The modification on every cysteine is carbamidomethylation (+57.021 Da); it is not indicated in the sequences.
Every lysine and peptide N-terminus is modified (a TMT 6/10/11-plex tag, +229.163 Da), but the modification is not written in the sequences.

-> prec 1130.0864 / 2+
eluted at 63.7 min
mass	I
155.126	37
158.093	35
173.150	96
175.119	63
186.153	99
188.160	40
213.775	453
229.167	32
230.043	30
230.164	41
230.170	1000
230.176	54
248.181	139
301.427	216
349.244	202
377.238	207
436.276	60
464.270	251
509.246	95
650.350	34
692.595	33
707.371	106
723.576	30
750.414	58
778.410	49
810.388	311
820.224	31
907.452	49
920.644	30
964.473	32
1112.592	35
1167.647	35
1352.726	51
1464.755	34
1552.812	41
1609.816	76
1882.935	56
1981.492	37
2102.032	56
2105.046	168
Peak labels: 175.119 is y1; 509.246 is y5; 810.388 is y8; 1167.647 is y9; 1352.726 is y11; 1552.812 is y13; 1609.816 is y14; 1882.935 is y16; 377.238 is b1; 464.270 is b2; 650.350 is b3; 707.371 is b4; 778.410 is b5; 907.452 is b6; 964.473 is b7; 158.093 is y1-NH3; 1464.755 is y12-NH3; 349.244 is a1; 436.276 is a2; 750.414 is a5; 230.170 is tag ion
Plausible peptides:
#1 FSWGAEGQKPGFGYGGR (99%)
Elemental formula: C99[13C]8H153N25[15N]2O27 | Intensity explained: 63% | Bond coverage: 11 of 16 | Observed mass: 2258.158 Da

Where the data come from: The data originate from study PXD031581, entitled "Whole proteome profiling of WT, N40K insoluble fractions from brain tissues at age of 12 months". The sample comes from Mus musculus. Recorded for this sample: run type: fraction series; material: hippocampus; time: 12 months of age; extract: RIPA-insoluble fraction (8 M urea, 2% SDS); tmt mix: wild type and N40K transgenic; fraction: 33. Proteins were subjected to digestion with trypsin. Instrument: Q Exactive HF; fragmentation: HCD.